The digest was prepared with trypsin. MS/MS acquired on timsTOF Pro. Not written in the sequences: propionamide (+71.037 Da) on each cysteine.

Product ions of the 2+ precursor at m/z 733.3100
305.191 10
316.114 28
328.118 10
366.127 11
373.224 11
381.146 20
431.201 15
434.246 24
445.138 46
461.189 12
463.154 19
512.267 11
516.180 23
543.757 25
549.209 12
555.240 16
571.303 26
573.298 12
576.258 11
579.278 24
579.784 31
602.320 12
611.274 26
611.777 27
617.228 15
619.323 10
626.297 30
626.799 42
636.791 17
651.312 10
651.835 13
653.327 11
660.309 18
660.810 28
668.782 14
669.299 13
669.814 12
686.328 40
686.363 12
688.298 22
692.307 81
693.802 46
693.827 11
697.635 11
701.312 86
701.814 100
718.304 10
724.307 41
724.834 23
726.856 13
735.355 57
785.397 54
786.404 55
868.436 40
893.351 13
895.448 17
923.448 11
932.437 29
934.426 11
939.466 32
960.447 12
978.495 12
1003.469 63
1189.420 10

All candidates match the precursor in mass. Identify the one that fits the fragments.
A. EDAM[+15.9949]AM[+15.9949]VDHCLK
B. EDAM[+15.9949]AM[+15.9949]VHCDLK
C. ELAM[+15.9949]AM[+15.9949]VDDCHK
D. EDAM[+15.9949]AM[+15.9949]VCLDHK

EDAM[+15.9949]AM[+15.9949]VDHCLK, choice A.

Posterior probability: 99%
Peak assignments:
m/z 316.114: b3
m/z 434.246: y3
m/z 445.138: b4-H2O
m/z 463.154: b4
m/z 516.180: b5-H2O
m/z 571.303: y4
m/z 579.278: y10-CH4SO^2
m/z 579.784: y10-CH4SO^2 M+1
m/z 611.274: y10^2
m/z 611.777: y10^2 M+1
m/z 617.228: b6-CH4SO
m/z 636.791: y11-CH4SO^2
m/z 668.782: y11^2
m/z 669.299: y5-NH3
m/z 686.328: y5
m/z 701.312: precursor-CH4SO^2
m/z 701.814: precursor-CH4SO^2 M+1
m/z 724.307: precursor-H2O^2
m/z 785.397: y6
m/z 868.436: y7-CH4SO
m/z 932.437: y7
m/z 939.466: y8-CH4SO
m/z 1003.469: y8